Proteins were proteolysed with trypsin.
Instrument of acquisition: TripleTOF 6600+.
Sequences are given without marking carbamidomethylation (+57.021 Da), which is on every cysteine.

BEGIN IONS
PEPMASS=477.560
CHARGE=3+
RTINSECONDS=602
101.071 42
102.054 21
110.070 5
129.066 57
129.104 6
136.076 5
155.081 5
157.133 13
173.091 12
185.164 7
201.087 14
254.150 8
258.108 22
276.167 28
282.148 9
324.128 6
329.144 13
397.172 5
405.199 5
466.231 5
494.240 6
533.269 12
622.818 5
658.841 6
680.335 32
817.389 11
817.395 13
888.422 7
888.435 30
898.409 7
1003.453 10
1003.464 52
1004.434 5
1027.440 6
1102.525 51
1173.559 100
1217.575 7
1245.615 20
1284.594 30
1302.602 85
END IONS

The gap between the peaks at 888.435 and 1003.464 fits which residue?
The peaks are 115.029 apart, matching aspartate (D) with residue mass 115.027.

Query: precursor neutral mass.
Multiplying (m/z − 1.00728) by 3 gives a neutral mass of 1429.658 Da.

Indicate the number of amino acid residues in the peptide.
13 amino acid residues.

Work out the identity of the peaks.
276.167,y2
533.269,y4
680.335,y5
817.395,y6
888.435,y7
1003.464,y8
1102.525,y9
1173.559,y10
1302.602,y11
129.066,b2
258.108,b3
329.144,b4
898.409,b9
1284.594,y11-H2O
101.071,a2
173.091,int. AE-CO
201.087,int. AE
324.128,int. DAH
102.054,imm E
110.070,imm H

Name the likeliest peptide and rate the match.
GAEAVDAHFQETR 99%